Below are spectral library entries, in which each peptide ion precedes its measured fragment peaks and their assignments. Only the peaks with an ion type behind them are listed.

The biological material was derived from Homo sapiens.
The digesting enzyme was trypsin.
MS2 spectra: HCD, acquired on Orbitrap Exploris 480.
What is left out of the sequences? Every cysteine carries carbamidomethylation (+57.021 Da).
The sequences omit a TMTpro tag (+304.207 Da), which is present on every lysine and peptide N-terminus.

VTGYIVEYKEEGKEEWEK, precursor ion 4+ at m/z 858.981
136.0755; 100 <Y immonium>
305.2140; 17 <tag ion>
404.2823; 12 <b1>
725.4149; 12 <b4>
838.4990; 9 <b5>
451.3194; 9 <y1>
376.2874; 6 <a1>
766.4417; 5 <y3>
562.3513; 5 <b3>
937.5677; 5 <b6>
1066.6096; 5 <b7>
580.3618; 4 <y2>
505.3301; 4 <b2>
697.4199; 3 <a4>
895.4837; 3 <y4>
1024.5248; 3 <y5>
757.4283; 2 <y7^2+>
Confidence: high, 99%